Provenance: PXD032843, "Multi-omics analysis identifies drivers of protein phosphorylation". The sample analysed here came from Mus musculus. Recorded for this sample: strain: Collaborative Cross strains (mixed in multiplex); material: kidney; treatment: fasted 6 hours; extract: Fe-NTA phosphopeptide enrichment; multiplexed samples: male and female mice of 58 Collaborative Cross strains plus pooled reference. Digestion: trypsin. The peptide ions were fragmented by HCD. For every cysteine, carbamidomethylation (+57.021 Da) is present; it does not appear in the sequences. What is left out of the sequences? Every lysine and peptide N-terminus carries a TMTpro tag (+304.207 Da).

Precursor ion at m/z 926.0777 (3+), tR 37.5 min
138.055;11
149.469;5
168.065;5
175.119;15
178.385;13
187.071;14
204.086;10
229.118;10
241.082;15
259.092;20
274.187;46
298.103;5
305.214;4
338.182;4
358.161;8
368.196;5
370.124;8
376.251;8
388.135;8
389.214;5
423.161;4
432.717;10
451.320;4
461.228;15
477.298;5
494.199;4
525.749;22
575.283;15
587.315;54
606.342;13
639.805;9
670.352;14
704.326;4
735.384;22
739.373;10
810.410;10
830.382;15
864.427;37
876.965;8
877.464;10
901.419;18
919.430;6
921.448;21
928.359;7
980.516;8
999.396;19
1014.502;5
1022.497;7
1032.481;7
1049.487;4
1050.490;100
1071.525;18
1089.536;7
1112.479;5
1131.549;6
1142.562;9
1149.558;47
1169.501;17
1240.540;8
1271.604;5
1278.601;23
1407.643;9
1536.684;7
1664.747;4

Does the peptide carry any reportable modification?
Yes. On the peptide: phosphorylation on T17.

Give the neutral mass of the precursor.
In daltons, 2775.211, from (m/z − 1.00728) × 3.

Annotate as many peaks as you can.
y1 175.119, y2 274.187, y3 389.214, y5 587.315, y7 928.359, y8 999.396, y9 1112.479, y10 1169.501, y11 1240.540, b1 376.251, b2 477.298, b3 606.342, b4 735.384, b5 864.427, b6 921.448, b7 1050.490, b8 1149.558, b9 1278.601, b10 1407.643, b11 1536.684, b13 1664.747, y6-H3PO4 670.352, y7-H3PO4 830.382, y8-H3PO4 901.419, y9-H3PO4 1014.502, y10-H3PO4 1071.525, y11-H3PO4 1142.562, y12-H3PO4 1271.604, b7-H2O 1032.481, b8-H2O 1131.549, a7 1022.497, EG internal 187.071, EV internal 229.118, EE-H2O internal 241.082, EE internal 259.092, EVE internal 358.161, EEE-H2O internal 370.124, EEE internal 388.135, cleaved tag 305.214

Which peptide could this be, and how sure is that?
ATEEEGEVEEEAGLACT[+79.9663]PTDVR
ID confidence: 99%